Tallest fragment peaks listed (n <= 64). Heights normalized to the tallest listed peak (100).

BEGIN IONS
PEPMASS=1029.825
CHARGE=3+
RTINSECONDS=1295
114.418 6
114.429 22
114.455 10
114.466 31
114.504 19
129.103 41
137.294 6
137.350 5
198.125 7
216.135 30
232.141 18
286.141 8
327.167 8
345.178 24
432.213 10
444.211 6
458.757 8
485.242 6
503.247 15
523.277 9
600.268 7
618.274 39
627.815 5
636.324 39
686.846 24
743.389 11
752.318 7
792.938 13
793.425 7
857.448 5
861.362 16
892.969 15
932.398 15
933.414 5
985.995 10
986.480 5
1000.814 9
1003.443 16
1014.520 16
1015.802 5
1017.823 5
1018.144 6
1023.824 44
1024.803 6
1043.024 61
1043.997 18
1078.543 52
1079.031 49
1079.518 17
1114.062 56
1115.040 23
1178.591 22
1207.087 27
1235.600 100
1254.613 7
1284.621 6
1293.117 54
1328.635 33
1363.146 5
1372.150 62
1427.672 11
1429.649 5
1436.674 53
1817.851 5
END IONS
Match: SKESADGGEAAGGGEAEVLTPEEQLSRAEGR
Reliability: 0.99
Formula: C124H203N39O53
Calculated mass: 3086.4388 Da
Bond coverage: 23 of 30
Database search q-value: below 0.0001
Source protein: Protein GrpE (grpE, A0A8S0VVF0)
Residues: 91-121
Species: Acididesulfobacillus acetoxydans
Order taken from the database: G14-E15, P21-E22, Q24-R27, A28-E29, G30-R31
Assignments: 198.125 b_2-H2O | 216.135 b_2 | 232.141 y_2 | 327.167 b_3-H2O | 345.178 b_3 | 432.213 b_4 | 458.757 y_8 2+ | 485.242 b_5-H2O | 503.247 b_5 | 523.277 y_9 2+ | 600.268 b_6-H2O | 618.274 b_6 | 627.815 y_11-NH3 2+ | 636.324 y_11 2+ | 686.846 y_12 2+ | 743.389 y_13 2+ | 752.318 b_17 2+ | 792.938 y_14 2+ | 857.448 y_15 2+ | 861.362 b_9 | 892.969 y_16 2+ | 932.398 b_10 | 985.995 y_18 2+ | 1000.814 y_30 3+ | 1003.443 b_11 | 1014.520 y_19 2+ | 1023.824 prec-H2O 3+ | 1043.024 y_20 2+ | 1078.543 y_21 2+ | 1114.062 y_22 2+ | 1178.591 y_23 2+ | 1207.087 y_24 2+ | 1235.600 y_25 2+ | 1254.613 y_11-NH3 | 1284.621 y_26-NH3 2+ | 1293.117 y_26 2+ | 1328.635 b_27 2+ | 1363.146 y_28-H2O 2+ | 1372.150 y_28 2+ | 1427.672 y_29-H2O 2+ | 1436.674 y_29 2+

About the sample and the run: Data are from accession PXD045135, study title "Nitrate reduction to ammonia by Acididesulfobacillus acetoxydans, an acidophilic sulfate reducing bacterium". Sample from Acididesulfobacillus acetoxydans. Conditions of this sample: strain: DSM 29876; material: cells; medium: anoxic basal medium with glycerol and yeast extract; time: mid-exponential phase; treatment: nitrate as electron acceptor (20 mM nitrate). Digestion of the proteins employed trypsin. Acquired on Orbitrap Exploris 480 with HCD.